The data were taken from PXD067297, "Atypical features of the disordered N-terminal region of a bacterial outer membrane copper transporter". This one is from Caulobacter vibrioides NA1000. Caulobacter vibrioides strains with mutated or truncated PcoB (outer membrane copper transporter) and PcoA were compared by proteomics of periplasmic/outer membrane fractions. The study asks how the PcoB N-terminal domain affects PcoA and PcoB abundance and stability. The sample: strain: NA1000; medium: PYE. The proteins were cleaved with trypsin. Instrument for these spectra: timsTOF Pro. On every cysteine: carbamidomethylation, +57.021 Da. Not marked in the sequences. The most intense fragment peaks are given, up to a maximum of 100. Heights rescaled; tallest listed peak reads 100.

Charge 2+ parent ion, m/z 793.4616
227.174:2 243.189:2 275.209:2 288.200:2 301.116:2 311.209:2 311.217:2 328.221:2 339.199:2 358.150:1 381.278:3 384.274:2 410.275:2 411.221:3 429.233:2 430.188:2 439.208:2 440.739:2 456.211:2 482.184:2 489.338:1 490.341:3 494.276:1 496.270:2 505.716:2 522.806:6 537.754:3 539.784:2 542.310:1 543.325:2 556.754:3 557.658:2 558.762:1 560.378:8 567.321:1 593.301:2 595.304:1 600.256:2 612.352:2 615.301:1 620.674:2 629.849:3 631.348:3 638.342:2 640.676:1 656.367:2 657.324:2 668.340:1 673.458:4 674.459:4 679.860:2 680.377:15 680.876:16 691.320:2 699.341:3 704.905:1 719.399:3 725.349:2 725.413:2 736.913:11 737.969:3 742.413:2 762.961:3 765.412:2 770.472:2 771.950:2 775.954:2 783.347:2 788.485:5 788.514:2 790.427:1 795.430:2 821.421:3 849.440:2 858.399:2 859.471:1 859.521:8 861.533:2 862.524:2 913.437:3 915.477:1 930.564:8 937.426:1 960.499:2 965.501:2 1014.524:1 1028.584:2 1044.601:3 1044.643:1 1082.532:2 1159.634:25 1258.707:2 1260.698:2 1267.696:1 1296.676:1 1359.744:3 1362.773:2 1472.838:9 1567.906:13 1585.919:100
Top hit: ILTVDNAADLATLKK
How sure: very strong
Calculated monoisotopic mass: 1584.9087 Da
Error: -0.0 ppm
Explained intensity: 61%
Source protein: Peptide deformylase (def, B8GYE3)
Protein positions: 6-20
Species: Caulobacter vibrioides
Observed mass: 1584.909 Da
Residues whose order the peaks leave open: T12-L13
Fragment ions: 275.209 = y2 +KK | 489.338 = y4 +TL | 560.378 = y5 +A | 673.458 = y6 +L | 788.485 = y7 +D | 859.521 = y8 +A | 930.564 = y9 +A | 1044.601 = y10 +N | 522.806 = y10^2 | 1159.634 = y11 +D | 1258.707 = y12 +V | 629.849 = y12^2 | 1359.744 = y13 +T | 680.377 = y13^2 | 1472.838 = y14 +L | 736.913 = y14^2 | 227.174 = b2 +IL | 328.221 = b3 +T | 542.310 = b5 +VD | 656.367 = b6 +N | 770.472 = y7-H2O | 638.342 = b6-H2O | 1585.919 = p | 301.116 = int(DNA) | 429.233 = int(LTVD) | 680.876 = y13^2 isotope